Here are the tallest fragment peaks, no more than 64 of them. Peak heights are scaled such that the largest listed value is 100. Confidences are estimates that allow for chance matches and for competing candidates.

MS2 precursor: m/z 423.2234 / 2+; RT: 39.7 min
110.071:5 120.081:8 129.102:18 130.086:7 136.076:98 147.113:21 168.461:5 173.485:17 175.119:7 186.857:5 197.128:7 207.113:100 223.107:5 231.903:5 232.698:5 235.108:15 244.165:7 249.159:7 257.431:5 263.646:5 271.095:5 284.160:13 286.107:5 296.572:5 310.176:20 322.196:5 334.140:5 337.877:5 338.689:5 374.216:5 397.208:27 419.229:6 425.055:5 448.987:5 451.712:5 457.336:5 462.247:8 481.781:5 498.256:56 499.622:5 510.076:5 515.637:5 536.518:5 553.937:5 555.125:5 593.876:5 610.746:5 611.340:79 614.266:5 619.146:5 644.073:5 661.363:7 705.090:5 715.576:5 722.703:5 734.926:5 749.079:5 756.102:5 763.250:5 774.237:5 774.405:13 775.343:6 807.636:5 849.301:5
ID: AYITSYK
Confidence: 99%
Modified residues: none | Elemental formula: C40H60N8O12 | Bond coverage: 6 of 6 | Protein: NAD(P)-binding domain-containing protein (CHLRE_02g083800v5, A0A2K3E0N9) | Taxon: Chlamydomonas reinhardtii | Neutral mass: 844.432 Da
Peaks accounted for:
110.071 5 unknown
120.081 8 unknown
129.102 18 y1-18
130.086 7 y1-17
136.076 98 immonium Y
147.113 21 y1
168.461 5 unknown
173.485 17 unknown
175.119 7 unknown
186.857 5 unknown
197.128 7 unknown
207.113 100 a2
223.107 5 unknown
231.903 5 unknown
232.698 5 unknown
235.108 15 b2
244.165 7 unknown
249.159 7 unknown
257.431 5 unknown
263.646 5 unknown
271.095 5 unknown
284.160 13 unknown
286.107 5 unknown
296.572 5 unknown
310.176 20 y2
322.196 5 unknown
334.140 5 unknown
337.877 5 unknown
338.689 5 unknown
374.216 5 unknown
397.208 27 y3
419.229 6 unknown
425.055 5 unknown
448.987 5 unknown
451.712 5 unknown
457.336 5 unknown
462.247 8 unknown
481.781 5 unknown
498.256 56 y4
499.622 5 unknown
510.076 5 unknown
515.637 5 unknown
536.518 5 unknown
553.937 5 unknown
555.125 5 unknown
593.876 5 unknown
610.746 5 unknown
611.340 79 y5
614.266 5 unknown
619.146 5 unknown
644.073 5 unknown
661.363 7 unknown
705.090 5 unknown
715.576 5 unknown
722.703 5 unknown
734.926 5 unknown
749.079 5 unknown
756.102 5 unknown
763.250 5 unknown
774.237 5 unknown
774.405 13 y6
775.343 6 unknown
807.636 5 unknown
849.301 5 unknown

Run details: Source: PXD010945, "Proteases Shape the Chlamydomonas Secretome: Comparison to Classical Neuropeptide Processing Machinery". The specimen is from Chlamydomonas reinhardtii. Experimental condition: material: soluble secretome of mating gametes; extract: SDS-PAGE gel slice, tryptic digest. Proteins were digested with trypsin. Spectra from Orbitrap Fusion.